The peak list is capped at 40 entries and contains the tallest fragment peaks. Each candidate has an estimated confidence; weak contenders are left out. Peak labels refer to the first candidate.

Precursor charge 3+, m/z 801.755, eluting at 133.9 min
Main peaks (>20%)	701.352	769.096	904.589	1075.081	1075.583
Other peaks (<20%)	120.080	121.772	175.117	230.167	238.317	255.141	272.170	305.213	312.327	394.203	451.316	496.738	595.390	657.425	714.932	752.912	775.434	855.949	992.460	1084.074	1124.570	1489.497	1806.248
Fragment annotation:
ion	m/z
y_1	175.117
y_2-NH3	255.141
y_2	272.170
whole tag	305.213
y_5	595.390
y_12-H3PO4 2+	657.425
b_9-H3PO4 2+	701.352
y_13-H3PO4 2+	714.932
prec-H3PO4 3+	769.096
b_12-H3PO4 2+	855.949
y_8	904.589
b_5	992.460
Proposed peptide: (tmtpro)-WEQEDRALS(ph)PVIPLIPR 90%
Modifications: a TMTpro tag on the N-terminus and phosphorylation on S9; Elemental formula: C100[13C]7H173N26[15N]2O32P; Monoisotopic mass: 2402.2684 Da; Share of listed intensity explained: 58%; Protein match: Histone-lysine N-methyltransferase 2D (KMT2D, O14686); Organism: Homo sapiens

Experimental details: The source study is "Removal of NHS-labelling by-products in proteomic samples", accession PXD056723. Species in the dataset: Homo sapiens and Bos taurus. The sample: strain: Expi293; material: cell line tryptic peptides; treatment: pooled quench conditions; extract: phosphopeptide enriched (Zr IMAC); pooled channels: Tris, hydroxylamine, methylamine quench. Digest: trypsin. Note that the data were acquired on Orbitrap Ascend with HCD fragmentation.